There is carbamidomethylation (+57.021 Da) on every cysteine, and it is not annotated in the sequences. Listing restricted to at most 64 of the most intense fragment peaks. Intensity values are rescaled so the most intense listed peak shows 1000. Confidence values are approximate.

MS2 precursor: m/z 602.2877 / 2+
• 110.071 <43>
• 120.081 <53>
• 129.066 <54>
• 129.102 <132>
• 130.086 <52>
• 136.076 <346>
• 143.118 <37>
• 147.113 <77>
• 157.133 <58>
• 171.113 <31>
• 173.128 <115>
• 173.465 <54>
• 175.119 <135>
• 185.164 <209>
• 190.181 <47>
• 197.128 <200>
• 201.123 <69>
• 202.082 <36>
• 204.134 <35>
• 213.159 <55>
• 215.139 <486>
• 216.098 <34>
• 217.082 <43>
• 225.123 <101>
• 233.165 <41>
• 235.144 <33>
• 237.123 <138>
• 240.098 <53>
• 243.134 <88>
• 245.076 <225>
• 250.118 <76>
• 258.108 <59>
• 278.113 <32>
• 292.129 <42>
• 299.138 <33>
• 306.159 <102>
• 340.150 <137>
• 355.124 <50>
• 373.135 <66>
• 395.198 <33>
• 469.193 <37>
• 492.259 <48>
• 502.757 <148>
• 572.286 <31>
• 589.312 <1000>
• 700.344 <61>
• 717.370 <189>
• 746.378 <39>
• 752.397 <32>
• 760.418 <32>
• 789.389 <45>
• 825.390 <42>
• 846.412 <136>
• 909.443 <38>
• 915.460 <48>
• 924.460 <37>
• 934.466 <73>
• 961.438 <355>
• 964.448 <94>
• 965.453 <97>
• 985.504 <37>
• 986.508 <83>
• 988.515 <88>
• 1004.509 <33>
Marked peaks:
175.119 y1 +R
306.159 y2 +M
492.259 y4 +SV
589.312 y5 +P
717.370 y6 +Q
846.412 y7 +E
961.438 y8 +D
243.134 b2 +EI
572.286 y5-NH3
700.344 y6-NH3
225.123 b2-H2O
340.150 b3-H2O
469.193 b4-H2O
215.139 a2
217.082 internal DE-CO
240.098 internal EQ-H2O
245.076 internal DE
258.108 internal EQ
355.124 internal DEQ-H2O
373.135 internal DEQ
Assignment: EIDEQPSVMR [secure]
Formula: C49H82N14O19S | Theoretical neutral mass: 1202.5601 Da | Error: +0.6 ppm | Cleavages seen: 7 of 9 | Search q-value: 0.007 | Residues the ladder does not order: E1-I2, S7-V8

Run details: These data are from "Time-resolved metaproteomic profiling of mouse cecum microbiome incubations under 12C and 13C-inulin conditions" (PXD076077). Proteins were digested with trypsin. Tandem mass spectra were obtained on Orbitrap Fusion by means of HCD fragmentation.